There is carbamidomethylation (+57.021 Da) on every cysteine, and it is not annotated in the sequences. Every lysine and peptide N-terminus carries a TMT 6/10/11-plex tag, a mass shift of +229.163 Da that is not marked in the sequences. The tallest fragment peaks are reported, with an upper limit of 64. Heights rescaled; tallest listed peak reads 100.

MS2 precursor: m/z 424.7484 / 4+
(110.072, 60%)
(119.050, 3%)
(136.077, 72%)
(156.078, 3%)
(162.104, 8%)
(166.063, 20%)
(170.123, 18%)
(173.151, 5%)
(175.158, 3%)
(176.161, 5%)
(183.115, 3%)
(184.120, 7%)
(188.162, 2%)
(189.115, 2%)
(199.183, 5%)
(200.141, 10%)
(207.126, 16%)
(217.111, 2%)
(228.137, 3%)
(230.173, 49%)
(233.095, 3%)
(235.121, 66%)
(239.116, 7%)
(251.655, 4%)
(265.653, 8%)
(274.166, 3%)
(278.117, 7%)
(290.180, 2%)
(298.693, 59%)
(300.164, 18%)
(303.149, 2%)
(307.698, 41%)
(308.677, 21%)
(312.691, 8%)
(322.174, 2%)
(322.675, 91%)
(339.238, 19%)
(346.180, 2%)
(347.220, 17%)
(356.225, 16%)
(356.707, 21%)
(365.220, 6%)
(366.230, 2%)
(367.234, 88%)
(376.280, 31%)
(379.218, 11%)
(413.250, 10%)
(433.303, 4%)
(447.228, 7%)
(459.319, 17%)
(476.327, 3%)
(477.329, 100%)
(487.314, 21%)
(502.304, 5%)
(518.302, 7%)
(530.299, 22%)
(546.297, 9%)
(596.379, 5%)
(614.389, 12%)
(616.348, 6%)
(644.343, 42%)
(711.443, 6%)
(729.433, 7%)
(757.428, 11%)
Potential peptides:
1) HYNLIDPHTK (0.99)
PTMs: only the fixed ones
Error: +8.0 ppm
Protein: Ribonucleoside-diphosphate reductase (Dhaf_0267, B8G0R6)
Location: 224-233
Organism: Desulfitobacterium hafniense
Measured neutral mass: 1694.964 Da
Residues whose order the peaks leave open: I5-D6
Assignments: 110.072 is immonium H; 136.077 is immonium Y; 184.120 is b1++; 200.141 is internal NL-CO; 207.126 is internal PH-CO; 228.137 is internal NL; 230.173 is whole tag; 235.121 is internal PH; 239.116 is internal HT; 265.653 is b2++; 278.117 is internal YN; 298.693 is y3-H2O++; 307.698 is y3++; 322.675 is b3++; 339.238 is a1; 347.220 is y4-H2O++; 356.225 is y4++; 367.234 is b1; 376.280 is y1; 379.218 is b4++; 459.319 is y2-H2O; 477.329 is y2; 502.304 is a2; 530.299 is b2; 596.379 is y3-H2O; 614.389 is y3; 616.348 is a3; 644.343 is b3; 711.443 is y4; 729.433 is a4; 757.428 is b4

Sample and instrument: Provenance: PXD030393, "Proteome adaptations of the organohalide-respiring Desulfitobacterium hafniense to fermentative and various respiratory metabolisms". Sample: Desulfitobacterium hafniense DCB-2. Sample conditions: strain: DCB-2; material: cells; extract: OFF-Gel peptide fraction; fraction: 10. The digest was prepared with trypsin. The instrument was Orbitrap Fusion Lumos, and the fragmentation method was HCD.